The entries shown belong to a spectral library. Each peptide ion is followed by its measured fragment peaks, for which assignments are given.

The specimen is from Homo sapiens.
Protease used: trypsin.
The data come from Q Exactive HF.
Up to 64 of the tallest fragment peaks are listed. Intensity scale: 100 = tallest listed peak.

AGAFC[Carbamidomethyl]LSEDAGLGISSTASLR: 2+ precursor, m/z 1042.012
```text
891.49=100 [y9+];
1463.73=97 [y15+];
1061.60=77 [y11+];
721.38=73 [y7+];
1132.63=59 [y12+];
1247.66=51 [y13+];
1376.70=38 [y14+];
1576.81=34 [y16+];
200.10=22 [b3+];
382.21=20;
319.18=19 [a4+];
175.12=18 [y1+];
507.20=18 [b5+];
375.23=18 [y3+];
834.47=17 [y8+];
634.35=17 [y6+];
1736.84=17 [y17+];
1004.59=16 [y10+];
620.29=13 [b6+];
308.11=13 [int FC[Carbamidomethyl]];
347.17=12 [b4+];
311.17=12;
592.29=12 [a6+];
446.27=11 [y4+];
1284.12=10;
269.12=10;
360.13=10;
246.13=10 [int C[Carbamidomethyl]L-CO];
547.33=9;
364.20=9;
479.21=9 [a5+];
216.57=9;
274.12=8 [int C[Carbamidomethyl]L];
288.20=8 [y2+];
462.18=8;
473.22=8;
1445.72=8 [y15-H2O+];
361.15=7 [int C[Carbamidomethyl]LS];
1526.80=7;
416.19=7;
575.26=7;
155.08=7;
530.27=7;
951.39=6 [b9+];
529.27=6;
388.24=6;
421.19=6 [int FC[Carbamidomethyl]L];
165.10=5;
289.10=5;
549.24=5;
330.18=5;
357.17=5 [int DAGL];
459.20=5;
689.30=5 [b7-H2O+];
379.14=5 [int AFC[Carbamidomethyl]];
415.23=5;
204.09=5;
558.26=5;
1334.16=5;
707.31=5 [b7+];
1079.43=5 [b11+];
1334.63=4;
1558.83=4;
398.17=4
```
Match confidence: 99%

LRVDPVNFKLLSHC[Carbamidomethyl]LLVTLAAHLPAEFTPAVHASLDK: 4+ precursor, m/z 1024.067
```text
1482.76=100 [y14+];
1181.19=30 [b21++];
484.29=23 [b4+];
833.47=23 [b22+++];
871.17=22 [b23+++];
937.51=22 [y9+];
1146.16=12;
741.88=10 [y14++];
1038.56=9 [y10+];
670.35=8 [y6+];
1185.63=8 [y11+];
1145.68=8;
824.14=7;
1595.84=7 [y15+];
1336.64=7;
383.19=7;
953.54=6 [b16++];
798.42=6 [y15++];
1250.22=6;
1250.70=6;
1464.76=5 [y14-H2O+];
1019.59=5;
760.44=5 [b13++];
533.29=5 [y5+];
1108.54=5;
861.84=5;
1549.74=5;
1003.07=5 [b17++];
1314.67=5 [y12+];
1550.72=5;
1021.52=5;
1110.59=5;
1356.71=4;
840.45=4 [y8+];
283.14=4;
462.25=4 [y4+];
1565.74=4;
1306.25=4 [b23++];
970.55=4;
1045.08=4;
954.52=4;
1020.56=4;
1109.58=4;
1385.70=4 [y13+];
941.52=4 [b8+];
298.14=4 [int PAE];
1316.69=3;
1019.84=3;
950.48=3;
1307.73=3;
794.45=3 [b7+];
1095.09=3;
1020.05=3;
1205.00=3;
312.15=3 [int VDP];
1078.57=3;
399.19=3;
1047.25=3;
1249.73=3;
662.32=3;
1221.63=3;
322.19=3 [int AHL];
1053.25=3;
771.95=3
```
Match confidence: 99%

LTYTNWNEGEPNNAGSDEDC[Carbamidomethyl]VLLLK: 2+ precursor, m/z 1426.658
```text
1644.78=100 [y15+];
1830.84=33 [y17+];
1248.61=28 [y11+];
764.36=26;
373.28=23 [y3+];
745.46=22 [y6+];
486.36=20 [y4+];
1319.64=18 [y12+];
989.54=17 [y8+];
2073.92=16 [y19+];
204.09=16;
260.19=15 [y2+];
1627.75=15 [y15-NH3+];
1798.86=15;
216.86=14;
876.38=13 [b7-NH3+];
301.13=12 [int NW];
379.16=12 [int YTN];
1191.53=12;
1192.49=11;
779.37=11 [b6+];
570.32=11;
1208.52=11 [b10+];
1629.82=10;
558.25=10;
762.34=10 [b6-NH3+];
666.29=10;
1174.48=10;
860.49=10 [y7+];
744.34=9;
1628.81=9;
1190.49=9 [b10-H2O+];
593.30=9 [b5+];
1175.45=8;
237.12=8;
734.35=8;
1005.43=8 [b8-NH3+];
302.40=8;
483.00=8;
576.26=7 [b5-NH3+];
949.36=7;
453.25=7;
311.17=7;
228.13=7;
255.97=6;
343.68=6
```
Match confidence: 99%